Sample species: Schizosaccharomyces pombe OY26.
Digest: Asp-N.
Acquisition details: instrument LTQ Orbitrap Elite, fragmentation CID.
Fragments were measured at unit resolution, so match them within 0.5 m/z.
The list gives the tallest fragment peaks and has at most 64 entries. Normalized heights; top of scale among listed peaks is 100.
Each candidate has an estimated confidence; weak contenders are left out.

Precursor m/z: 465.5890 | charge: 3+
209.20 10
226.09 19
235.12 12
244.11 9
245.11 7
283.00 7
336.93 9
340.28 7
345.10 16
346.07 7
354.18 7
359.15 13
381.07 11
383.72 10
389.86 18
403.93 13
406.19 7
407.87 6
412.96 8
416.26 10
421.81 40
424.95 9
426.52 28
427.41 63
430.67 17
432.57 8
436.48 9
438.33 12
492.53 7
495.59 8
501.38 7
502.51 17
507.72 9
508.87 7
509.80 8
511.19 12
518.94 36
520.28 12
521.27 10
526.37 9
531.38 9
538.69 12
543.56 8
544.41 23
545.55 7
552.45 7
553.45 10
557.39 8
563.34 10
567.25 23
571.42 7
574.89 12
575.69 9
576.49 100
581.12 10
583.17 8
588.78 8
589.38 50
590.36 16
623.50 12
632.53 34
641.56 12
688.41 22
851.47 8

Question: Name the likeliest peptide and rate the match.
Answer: DKDGKYVSKELI, firm, 99%

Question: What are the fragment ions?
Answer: 576.49 y10(2+); 427.41 y11(3+); 589.38 y5; 518.94 y9(2+); 632.53 b11(2+); 426.52 y7(2+); 544.41 b5; 688.41 y6; 590.36 y5 13C; 403.93 b7(2+); 359.15 b3; 623.50 b11-18(2+); 416.26 b4; 244.11 b2; 851.47 y7; 509.80 y9-18(2+); 545.55 b5 13C; 354.18 b6(2+); 571.42 y5-18

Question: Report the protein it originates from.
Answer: Phosphoglycerate mutase (gpm1, P36623), residues 198 to 209.